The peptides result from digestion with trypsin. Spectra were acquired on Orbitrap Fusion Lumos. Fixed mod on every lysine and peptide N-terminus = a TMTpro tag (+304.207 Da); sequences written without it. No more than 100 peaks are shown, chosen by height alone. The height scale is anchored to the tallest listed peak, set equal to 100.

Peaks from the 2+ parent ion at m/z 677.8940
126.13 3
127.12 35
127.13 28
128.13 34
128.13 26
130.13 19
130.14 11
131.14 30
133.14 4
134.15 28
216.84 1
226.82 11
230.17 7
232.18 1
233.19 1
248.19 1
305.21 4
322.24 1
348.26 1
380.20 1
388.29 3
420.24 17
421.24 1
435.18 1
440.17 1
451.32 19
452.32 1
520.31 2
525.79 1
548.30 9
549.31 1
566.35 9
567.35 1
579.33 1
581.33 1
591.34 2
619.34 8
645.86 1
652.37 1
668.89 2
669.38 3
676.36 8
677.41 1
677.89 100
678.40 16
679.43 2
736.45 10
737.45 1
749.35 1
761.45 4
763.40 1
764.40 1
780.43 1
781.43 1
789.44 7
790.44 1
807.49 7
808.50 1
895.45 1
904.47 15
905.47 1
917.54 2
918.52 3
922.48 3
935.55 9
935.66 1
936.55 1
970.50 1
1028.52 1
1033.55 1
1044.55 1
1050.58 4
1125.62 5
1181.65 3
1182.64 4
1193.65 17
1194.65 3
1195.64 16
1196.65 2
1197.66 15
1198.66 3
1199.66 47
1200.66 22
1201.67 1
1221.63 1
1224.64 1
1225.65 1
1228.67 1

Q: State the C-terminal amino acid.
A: K = lysine.

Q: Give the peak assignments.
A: 451.32 (y1 +K), 566.35 (y2 +D), 736.45 (y4 +GI), 807.49 (y5 +A), 935.55 (y6 +Q), 420.24 (b1 +D), 548.30 (b2 +Q), 619.34 (b3 +A), 789.44 (b5 +GI), 904.47 (b6 +D), 917.54 (y6-H2O), 918.52 (y6-NH3), 520.31 (a2), 591.34 (a3), 761.45 (a5), 668.89 (p-H2O++), 669.38 (p-NH3++), 677.89 (p++), 305.21 (cleaved tag), 126.13 (reporter ion), 127.12 (reporter ion), 127.13 (reporter ion), 128.13 (reporter ion), 128.13 (reporter ion), 130.13 (reporter ion), 130.14 (reporter ion), 131.14 (reporter ion), 133.14 (reporter ion), 134.15 (reporter ion), 421.24 (b1 isotope), 452.32 (y1 isotope), 549.31 (b2 isotope), 567.35 (y2 isotope), 678.40 (p++ isotope), 737.45 (y4 isotope), 790.44 (b5 isotope), 808.50 (y5 isotope), 905.47 (b6 isotope), 936.55 (y6 isotope)

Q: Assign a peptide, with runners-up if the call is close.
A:
  DQAGIDK - 98%

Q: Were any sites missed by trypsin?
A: Count: 0.